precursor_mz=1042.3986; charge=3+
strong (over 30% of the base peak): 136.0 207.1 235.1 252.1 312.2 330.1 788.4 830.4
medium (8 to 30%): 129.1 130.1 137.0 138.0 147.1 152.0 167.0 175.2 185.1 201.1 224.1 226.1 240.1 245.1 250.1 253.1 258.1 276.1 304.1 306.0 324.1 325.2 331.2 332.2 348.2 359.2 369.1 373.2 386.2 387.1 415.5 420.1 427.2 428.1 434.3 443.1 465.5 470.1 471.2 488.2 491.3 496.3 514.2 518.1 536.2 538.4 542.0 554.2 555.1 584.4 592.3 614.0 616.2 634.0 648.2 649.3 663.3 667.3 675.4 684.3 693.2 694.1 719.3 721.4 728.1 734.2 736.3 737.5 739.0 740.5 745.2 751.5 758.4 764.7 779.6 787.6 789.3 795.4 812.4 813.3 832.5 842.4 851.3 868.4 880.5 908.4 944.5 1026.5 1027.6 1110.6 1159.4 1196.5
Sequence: HNPFNEEQAETAS[+79.9663]SDT[+79.9663]T[+79.9663]PVHTTSQEK
Conf.: 0.35
Lower-ranked matches: HNPFNEEQAETASS[+79.9663]DT[+79.9663]T[+79.9663]PVHTTSQEK [0.25]; HNPFNEEQAETAS[+79.9663]S[+79.9663]DTT[+79.9663]PVHTTSQEK [0.25]; HNPFNEEQAETAS[+79.9663]S[+79.9663]DT[+79.9663]TPVHTTSQEK [0.05]
The doubt is over which residue is modified.
From protein: Pleckstrin homology domain-containing family M member 2 (Plekhm2, Q80TQ5) | Location: 249-274 | Taxon: Mus musculus | Neutral mass: 3124.174 Da
Annotated peaks (top candidate): y1-H2O (129.1) | y1 (147.1) | b3²⁺ (175.2) | a2 (224.1) | b2-NH3 (235.1) | b2 (252.1) | y2 (276.1) | y3-H2O (386.2) | y4 (491.3) | b4 (496.3) | y5 (592.3) | b11²⁺ (649.3) | b13-H3PO4²⁺ (719.3) | y7 (830.4) | b7-NH3 (851.3) | b7 (868.4) | y9 (1026.5) | y9 isotope (1027.6) | b10 (1196.5)

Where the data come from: Sample from Mus musculus. Source instrument: Orbitrap Fusion Lumos. Fragment m/z values are accurate only to about 0.5.